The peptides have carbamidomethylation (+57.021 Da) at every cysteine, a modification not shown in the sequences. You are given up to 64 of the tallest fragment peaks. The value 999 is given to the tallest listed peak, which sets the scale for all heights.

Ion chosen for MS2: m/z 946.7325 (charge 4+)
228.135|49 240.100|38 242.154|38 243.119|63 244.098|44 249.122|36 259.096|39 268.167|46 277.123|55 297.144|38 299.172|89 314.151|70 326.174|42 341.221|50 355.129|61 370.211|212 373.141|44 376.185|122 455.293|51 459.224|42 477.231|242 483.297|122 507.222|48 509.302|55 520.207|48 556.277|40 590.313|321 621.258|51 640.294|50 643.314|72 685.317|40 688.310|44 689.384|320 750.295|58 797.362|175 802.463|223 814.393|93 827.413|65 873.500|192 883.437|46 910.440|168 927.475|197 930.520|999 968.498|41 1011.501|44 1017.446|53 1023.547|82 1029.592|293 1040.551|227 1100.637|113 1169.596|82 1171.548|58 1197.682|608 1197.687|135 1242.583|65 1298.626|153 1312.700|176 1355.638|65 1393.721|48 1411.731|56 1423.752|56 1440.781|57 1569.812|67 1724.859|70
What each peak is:
| m/z | ion |
|---|---|
| 376.185 | y4 |
| 477.231 | y5 +T |
| 590.313 | y6 +L |
| 689.384 | y7 +V |
| 802.463 | y8 +I |
| 873.500 | y9 +A |
| 930.520 | y10 +G |
| 1029.592 | y11 +V |
| 1100.637 | y12 +A |
| 1197.682 | y13 +P |
| 1312.700 | y14 +D |
| 1440.781 | y15 +Q |
| 1569.812 | y16 +E |
| 299.172 | b3 +ALN |
| 370.211 | b4 +A |
| 483.297 | b5 +L |
| 643.314 | b6 +C |
| 814.393 | b8 +NG |
| 927.475 | b9 +L |
| 1040.551 | b10 +I |
| 1169.596 | b11 +E |
| 1298.626 | b12 +E |
| 1411.731 | b13 +L |
| 1724.859 | b16 +NQA |
| 459.224 | y5-H2O |
| 1423.752 | y15-NH3 |
| 797.362 | b8-NH3 |
| 910.440 | b9-NH3 |
| 1023.547 | b10-NH3 |
| 1393.721 | b13-H2O |
| 228.135 | int. LN |
| 249.122 | int. TF |
| 268.167 | int. PAV |
| 341.221 | int. VGAI |
| 520.207 | int. FEQD |
Proposed sequence: ALNALCNGLIEELNQALETFEQDPAVGAIVLTGGDK
Conf.: 99%
Could also be: none
Modifications: only the fixed ones | Formula: C164H267N43O57S | Monoisotopic mass: 3782.9037 Da | Error: -0.7 ppm | Intensity explained: 79%

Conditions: The sample was digested using trypsin.